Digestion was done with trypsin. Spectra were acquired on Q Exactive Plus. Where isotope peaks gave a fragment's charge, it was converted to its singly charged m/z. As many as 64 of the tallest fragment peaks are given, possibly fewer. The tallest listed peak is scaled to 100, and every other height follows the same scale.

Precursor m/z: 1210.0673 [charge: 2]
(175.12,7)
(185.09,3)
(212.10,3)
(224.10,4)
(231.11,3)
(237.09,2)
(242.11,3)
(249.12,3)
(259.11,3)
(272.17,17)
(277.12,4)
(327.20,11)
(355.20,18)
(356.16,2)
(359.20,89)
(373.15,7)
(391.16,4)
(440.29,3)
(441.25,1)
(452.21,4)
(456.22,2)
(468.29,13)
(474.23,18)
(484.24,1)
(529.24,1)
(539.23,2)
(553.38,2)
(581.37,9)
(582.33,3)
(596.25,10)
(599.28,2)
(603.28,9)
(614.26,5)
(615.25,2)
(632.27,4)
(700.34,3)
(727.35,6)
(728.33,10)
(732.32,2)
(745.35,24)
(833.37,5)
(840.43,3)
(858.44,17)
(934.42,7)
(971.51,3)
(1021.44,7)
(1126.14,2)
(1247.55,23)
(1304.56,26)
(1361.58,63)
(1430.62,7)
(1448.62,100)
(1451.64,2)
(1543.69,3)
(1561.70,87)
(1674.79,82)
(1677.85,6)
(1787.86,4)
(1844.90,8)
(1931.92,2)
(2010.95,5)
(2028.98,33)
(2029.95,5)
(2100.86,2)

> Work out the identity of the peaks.
y1 +R: 175.12
y2 +P: 272.17
y3 +S: 359.20
y4 +N[Deamidated]: 474.23
y5 +E: 603.28
y6 +E: 732.32
y7 +T: 833.37
y8 +T: 934.42
y9 +S: 1021.44
y11 +PE: 1247.55
y12 +G: 1304.56
y13 +G: 1361.58
y14 +S: 1448.62
y15 +L: 1561.70
y16 +I: 1674.79
y17 +I: 1787.86
y18 +G: 1844.90
y19 +S: 1931.92
y20 +P: 2028.98
b2 +EF: 277.12
b3 +N: 391.16
b6 +PSG: 632.27
b7 +I: 745.35
b8 +I: 858.44
b9 +L: 971.51
y4-H2O: 456.22
y14-H2O: 1430.62
y15-H2O: 1543.69
y20-H2O: 2010.95
b2-H2O: 259.11
b3-H2O: 373.15
b6-H2O: 614.26
b6-NH3: 615.25
b7-H2O: 727.35
b7-NH3: 728.33
b8-H2O: 840.43
a2: 249.12
int PS: 185.09
int NP: 212.10
int PSG-H2O: 224.10
int PSG: 242.11
int PSGI: 355.20
int NPSG: 356.16
int PSGII: 468.29
int PSGIIL: 581.37

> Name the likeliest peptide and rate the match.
{"EFNPSGIILSGGPESTTEEN[Deamidated]SPR": "confident"}

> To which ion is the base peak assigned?
That peak, m/z 1448.62, is y14: the last 14 residues (SGGPESTTEENSPR), charge 1+.